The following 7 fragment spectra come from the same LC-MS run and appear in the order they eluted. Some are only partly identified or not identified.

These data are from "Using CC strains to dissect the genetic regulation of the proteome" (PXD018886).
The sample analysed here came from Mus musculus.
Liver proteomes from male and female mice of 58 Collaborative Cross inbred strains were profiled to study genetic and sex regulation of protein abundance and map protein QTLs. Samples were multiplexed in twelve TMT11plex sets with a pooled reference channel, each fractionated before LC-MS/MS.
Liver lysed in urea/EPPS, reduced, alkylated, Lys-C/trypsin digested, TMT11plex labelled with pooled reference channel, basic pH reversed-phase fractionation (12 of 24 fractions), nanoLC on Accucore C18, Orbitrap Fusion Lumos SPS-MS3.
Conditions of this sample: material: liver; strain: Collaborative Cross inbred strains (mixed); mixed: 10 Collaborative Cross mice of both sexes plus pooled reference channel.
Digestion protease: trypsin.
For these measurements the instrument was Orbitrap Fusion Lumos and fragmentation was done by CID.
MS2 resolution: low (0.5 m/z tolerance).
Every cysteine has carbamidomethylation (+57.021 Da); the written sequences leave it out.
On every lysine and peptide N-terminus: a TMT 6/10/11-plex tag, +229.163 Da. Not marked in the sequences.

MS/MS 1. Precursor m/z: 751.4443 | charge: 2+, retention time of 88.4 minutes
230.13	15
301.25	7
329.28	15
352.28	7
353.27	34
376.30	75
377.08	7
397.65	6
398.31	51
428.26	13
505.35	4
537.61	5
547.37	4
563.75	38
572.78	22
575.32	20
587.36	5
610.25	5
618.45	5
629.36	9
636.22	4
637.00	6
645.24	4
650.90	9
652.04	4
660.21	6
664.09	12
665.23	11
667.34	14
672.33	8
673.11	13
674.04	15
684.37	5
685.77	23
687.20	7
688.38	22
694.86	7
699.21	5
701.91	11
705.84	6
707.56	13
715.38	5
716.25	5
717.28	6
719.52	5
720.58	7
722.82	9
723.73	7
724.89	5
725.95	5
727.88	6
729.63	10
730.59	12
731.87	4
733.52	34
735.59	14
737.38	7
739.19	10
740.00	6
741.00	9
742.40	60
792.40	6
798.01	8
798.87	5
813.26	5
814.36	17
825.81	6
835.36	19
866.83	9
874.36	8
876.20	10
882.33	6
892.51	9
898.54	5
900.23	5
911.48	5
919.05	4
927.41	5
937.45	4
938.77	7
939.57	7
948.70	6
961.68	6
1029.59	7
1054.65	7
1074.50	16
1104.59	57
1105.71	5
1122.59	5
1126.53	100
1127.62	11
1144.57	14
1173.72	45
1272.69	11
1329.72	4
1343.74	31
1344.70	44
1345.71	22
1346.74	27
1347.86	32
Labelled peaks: 376.30 (y1+) | 610.25 (y3+) | 667.34 (y4+) | 814.36 (y5+) | 927.41 (y6+) | 1074.50 (y7+) | 1173.72 (y8+) | 587.36 (y8++) | 329.28 (b1+) | 428.26 (b2+) | 575.32 (b3+) | 688.38 (b4+) | 835.36 (b5+) | 892.51 (b6+) | 1126.53 (b8+) | 301.25 (a1+) | 547.37 (a3+) | 742.40 (prec-H2O++) | 1127.62 (b8+ iso1)
Proposed sequence: VVFIFGPDK with a sodium ion in place of a proton (+21.982 Da); the site is not settled
Confidence: fairly high

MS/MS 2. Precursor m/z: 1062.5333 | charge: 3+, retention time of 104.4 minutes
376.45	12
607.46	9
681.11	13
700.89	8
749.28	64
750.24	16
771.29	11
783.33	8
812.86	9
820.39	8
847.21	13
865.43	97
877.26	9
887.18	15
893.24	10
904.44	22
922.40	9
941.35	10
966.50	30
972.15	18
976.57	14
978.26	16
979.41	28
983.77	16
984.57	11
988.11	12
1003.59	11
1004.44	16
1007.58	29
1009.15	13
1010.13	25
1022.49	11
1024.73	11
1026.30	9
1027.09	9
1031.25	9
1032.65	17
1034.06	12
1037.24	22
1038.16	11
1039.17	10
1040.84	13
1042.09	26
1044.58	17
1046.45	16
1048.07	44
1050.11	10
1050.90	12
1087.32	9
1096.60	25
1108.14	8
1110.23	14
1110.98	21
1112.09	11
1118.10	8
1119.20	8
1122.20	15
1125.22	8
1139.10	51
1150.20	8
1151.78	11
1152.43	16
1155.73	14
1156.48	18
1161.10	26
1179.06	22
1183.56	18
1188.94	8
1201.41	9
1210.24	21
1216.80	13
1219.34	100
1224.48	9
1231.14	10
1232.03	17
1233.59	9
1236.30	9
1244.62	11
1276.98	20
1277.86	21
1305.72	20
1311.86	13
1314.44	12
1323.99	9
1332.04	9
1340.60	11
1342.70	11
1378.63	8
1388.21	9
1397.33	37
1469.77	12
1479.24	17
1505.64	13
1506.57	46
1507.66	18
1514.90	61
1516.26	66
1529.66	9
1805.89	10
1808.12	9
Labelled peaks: 865.43 (y6+) | 966.50 (y7+) | 1378.63 (y10+) | 1529.66 (y11+) | 1805.89 (y13+) | 1026.30 (y15++) | 1183.56 (y18++) | 1219.34 (y19++) | 1340.60 (y21++) | 1397.33 (y22++) | 749.28 (b4+) | 820.39 (b5+) | 877.26 (b6+) | 1037.24 (b7+) | 1233.59 (b9+) | 904.44 (b13++) | 1042.09 (b15++) | 1161.10 (b17++) | 750.24 (b4+ iso1) | 1038.16 (b7+ iso1)
Proposed sequence: YLQDAGCPVFLYEFQHTPSSFAK and a sodium ion in place of a proton (+21.982 Da), position not fixed by the fragments
Confidence: fairly high

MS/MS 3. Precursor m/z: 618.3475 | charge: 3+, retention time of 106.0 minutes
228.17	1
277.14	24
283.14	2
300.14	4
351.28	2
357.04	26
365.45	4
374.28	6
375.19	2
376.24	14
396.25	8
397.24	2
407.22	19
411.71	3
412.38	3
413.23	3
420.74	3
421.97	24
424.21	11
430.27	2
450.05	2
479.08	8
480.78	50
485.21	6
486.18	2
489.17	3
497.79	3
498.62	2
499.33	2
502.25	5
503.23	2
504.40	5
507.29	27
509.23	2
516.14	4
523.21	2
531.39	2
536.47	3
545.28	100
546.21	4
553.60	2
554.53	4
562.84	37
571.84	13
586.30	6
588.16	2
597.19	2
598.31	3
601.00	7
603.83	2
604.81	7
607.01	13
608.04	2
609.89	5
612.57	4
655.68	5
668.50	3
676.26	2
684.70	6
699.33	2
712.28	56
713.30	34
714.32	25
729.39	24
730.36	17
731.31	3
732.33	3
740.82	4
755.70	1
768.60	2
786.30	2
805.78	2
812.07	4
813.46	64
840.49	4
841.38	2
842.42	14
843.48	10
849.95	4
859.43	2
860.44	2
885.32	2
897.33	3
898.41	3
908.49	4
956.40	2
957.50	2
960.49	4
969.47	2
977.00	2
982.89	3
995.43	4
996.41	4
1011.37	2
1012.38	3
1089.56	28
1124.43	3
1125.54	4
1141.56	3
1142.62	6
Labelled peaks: 502.25 (y4+) | 712.28 (y6+) | 420.74 (y7++) | 897.33 (y8+) | 1011.37 (y9+) | 1124.43 (y10+) | 562.84 (y10++) | 729.39 (b4+) | 842.42 (b5+) | 421.97 (b5++) | 507.29 (b7++) | 1141.56 (b8+) | 357.04 (y6++ or y3-NH3+) | 713.30 (y6+ iso1)
Proposed sequence: VTWLLNGQPIQFAH
Confidence: high

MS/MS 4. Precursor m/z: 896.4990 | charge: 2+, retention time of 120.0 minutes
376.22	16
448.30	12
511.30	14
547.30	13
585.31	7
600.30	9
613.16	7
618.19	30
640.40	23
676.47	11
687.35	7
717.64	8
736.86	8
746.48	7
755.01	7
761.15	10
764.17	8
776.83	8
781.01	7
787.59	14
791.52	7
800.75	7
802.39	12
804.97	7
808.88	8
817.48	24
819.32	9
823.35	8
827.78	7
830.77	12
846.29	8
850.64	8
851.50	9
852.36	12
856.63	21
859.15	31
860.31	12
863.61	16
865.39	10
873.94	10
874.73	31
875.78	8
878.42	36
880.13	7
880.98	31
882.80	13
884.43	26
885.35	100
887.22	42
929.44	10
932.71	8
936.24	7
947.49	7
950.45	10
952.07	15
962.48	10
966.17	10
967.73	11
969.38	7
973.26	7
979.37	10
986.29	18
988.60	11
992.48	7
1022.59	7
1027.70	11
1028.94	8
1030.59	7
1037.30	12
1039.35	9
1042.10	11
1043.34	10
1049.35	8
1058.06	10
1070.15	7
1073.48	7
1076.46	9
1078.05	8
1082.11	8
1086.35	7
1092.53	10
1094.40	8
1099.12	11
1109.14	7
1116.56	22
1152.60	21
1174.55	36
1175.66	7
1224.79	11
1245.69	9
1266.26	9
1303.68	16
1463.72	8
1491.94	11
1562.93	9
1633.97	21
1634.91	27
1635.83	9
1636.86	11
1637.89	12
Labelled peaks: 376.22 (y1+) | 618.19 (y3+) | 969.38 (y6+) | 1116.56 (y7+) | 1245.69 (y8+) | 746.48 (y10++) | 448.30 (b2+) | 547.30 (b3+) | 676.47 (b4+) | 823.35 (b5+) | 1174.55 (b8+) | 1303.68 (b9+) | 887.22 (prec-H2O++) | 1175.66 (b8+ iso1)
Proposed sequence: AFVEFLTDEIK plus a sodium ion in place of a proton (+21.982 Da), site not determined
Confidence: fairly high

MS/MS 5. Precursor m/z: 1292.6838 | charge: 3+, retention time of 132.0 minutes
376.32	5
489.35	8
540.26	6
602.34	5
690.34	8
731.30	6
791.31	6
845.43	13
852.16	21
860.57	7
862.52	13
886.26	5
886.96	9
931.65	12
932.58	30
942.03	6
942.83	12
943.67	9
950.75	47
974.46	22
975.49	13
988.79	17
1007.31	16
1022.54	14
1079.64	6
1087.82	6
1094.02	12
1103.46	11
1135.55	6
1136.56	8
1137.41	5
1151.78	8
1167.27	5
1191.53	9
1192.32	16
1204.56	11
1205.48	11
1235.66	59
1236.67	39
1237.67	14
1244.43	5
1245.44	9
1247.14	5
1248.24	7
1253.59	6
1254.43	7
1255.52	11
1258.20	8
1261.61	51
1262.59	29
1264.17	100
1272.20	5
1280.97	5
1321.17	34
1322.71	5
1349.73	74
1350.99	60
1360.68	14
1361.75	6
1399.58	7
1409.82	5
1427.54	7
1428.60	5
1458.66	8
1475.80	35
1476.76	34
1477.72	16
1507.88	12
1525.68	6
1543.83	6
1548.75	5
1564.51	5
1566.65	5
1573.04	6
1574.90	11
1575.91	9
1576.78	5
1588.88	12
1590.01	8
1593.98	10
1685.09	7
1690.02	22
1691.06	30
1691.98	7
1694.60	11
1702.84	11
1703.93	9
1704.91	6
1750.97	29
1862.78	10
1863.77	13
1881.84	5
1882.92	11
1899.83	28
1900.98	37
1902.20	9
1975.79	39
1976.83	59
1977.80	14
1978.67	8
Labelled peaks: 376.32 (y1+) | 489.35 (y2+) | 602.34 (y3+) | 731.30 (y4+) | 860.57 (y5+) | 974.46 (y6+) | 1103.46 (y7+) | 1204.56 (y8+) | 1261.61 (y9+) | 1360.68 (y10+) | 1475.80 (y11+) | 1588.88 (y12+) | 1690.02 (y13+) | 1899.83 (y15+) | 950.75 (y15++) | 1007.31 (y16++) | 1151.78 (y18++) | 1264.17 (y20++) | 1321.17 (y21++) | 1399.58 (y23++) | 1507.88 (y25++) | 1593.98 (y27++) | 690.34 (b4+) | 791.31 (b5+) | 862.52 (b6+) | 1022.54 (b7+) | 1079.64 (b8+) | 1136.56 (b9+) | 1235.66 (b10+) | 1349.73 (b11+) | 1574.90 (b13+) | 1863.77 (b15+) | 932.58 (b15++) | 1976.83 (b16+) | 988.79 (b16++) | 1094.02 (b18++) | 1694.60 (b29++) | 1750.97 (b30++) | 1458.66 (y11-NH3+) | 1135.55 (b19-H2O++) | 1192.32 (b20-H2O++) | 845.43 (y13++ or b6-NH3+) | 975.49 (y6+ iso1) | 1137.41 (b9+ iso1) | 1205.48 (y8+ iso1) | 1236.67 (b10+ iso1) | 1262.59 (y9+ iso1) | 1361.75 (y10+ iso1) | 1476.76 (y11+ iso1) | 1575.91 (b13+ iso1) | 1590.01 (y12+ iso1) | 1900.98 (y15+ iso1) | 1977.80 (b16+ iso1)
Proposed sequence: LALYTACGGVNPQQ[+0.9840]CLPITLDVGTENEELLK
Confidence: low
Other contenders: LALYTACGGVNPQ[+0.9840]QCLPITLDVGTENEELLK, very low; LALYTACGGVNPQQCLPITLDVGTENEELLK as its M+1 isotope, very low

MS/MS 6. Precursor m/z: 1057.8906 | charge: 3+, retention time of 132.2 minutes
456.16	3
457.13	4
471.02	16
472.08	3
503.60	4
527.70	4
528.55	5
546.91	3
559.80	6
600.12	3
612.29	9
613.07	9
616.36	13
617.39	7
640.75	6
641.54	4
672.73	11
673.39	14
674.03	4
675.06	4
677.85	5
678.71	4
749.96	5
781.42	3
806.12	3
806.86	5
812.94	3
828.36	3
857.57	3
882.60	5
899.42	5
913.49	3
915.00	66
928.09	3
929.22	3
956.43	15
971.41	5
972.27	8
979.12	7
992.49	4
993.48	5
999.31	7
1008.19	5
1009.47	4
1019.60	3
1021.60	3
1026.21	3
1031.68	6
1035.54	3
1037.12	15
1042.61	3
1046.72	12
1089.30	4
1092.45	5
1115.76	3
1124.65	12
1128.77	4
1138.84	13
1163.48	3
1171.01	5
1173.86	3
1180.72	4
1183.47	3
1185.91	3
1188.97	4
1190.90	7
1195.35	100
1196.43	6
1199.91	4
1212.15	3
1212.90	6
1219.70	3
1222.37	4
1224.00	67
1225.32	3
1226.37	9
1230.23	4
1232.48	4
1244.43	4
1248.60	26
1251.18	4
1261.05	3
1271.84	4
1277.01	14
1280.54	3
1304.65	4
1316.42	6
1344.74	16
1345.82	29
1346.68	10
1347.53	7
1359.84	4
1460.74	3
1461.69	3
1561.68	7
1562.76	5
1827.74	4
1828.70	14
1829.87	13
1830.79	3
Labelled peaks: none made
Proposed sequence: no peptide assigned

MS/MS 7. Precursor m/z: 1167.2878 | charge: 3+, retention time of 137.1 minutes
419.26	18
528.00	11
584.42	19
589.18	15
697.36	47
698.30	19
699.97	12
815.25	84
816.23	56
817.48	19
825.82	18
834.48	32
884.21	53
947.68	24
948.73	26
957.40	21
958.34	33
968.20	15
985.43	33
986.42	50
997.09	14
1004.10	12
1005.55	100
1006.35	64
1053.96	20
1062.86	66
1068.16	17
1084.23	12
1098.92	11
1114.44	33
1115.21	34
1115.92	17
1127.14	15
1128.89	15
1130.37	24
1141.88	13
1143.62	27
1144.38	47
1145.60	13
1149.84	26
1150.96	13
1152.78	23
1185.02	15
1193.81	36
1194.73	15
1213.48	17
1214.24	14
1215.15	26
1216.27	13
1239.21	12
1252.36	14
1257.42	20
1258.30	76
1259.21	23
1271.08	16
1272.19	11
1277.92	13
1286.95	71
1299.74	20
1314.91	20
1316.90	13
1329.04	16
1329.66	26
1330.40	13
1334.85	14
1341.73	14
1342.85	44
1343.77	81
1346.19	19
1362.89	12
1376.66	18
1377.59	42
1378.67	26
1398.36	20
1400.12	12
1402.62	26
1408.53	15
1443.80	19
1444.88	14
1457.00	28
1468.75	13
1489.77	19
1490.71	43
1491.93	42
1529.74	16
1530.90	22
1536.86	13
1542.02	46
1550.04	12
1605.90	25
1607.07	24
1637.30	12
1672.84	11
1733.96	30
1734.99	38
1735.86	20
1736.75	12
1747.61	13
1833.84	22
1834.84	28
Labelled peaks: 419.26 (y3+) | 589.18 (y5+) | 815.25 (y7+) | 985.43 (y9+) | 1114.44 (y10+) | 1213.48 (y11+) | 1376.66 (y12+) | 1489.77 (y13+) | 1733.96 (y15+) | 1402.62 (y24++) | 697.36 (b5+) | 957.40 (b7+) | 1443.80 (b11+) | 1530.90 (b12+) | 834.48 (b13++) | 884.21 (b14++) | 948.73 (b15++) | 1062.86 (b17++) | 1144.38 (b18++) | 1193.81 (b19++) | 1258.30 (b20++) | 1286.95 (b21++) | 1342.85 (b22++) | 997.09 (b16-H2O++) | 584.42 (b4+ or b9++) | 698.30 (b5+ iso1) | 816.23 (y7+ iso1) | 1444.88 (b11+ iso1) | 1734.99 (y15+ iso1)
Proposed sequence: GPVTIPYPLFQ[+0.9840]SHVEDLYVEGLPEGIPFR
Confidence: fairly high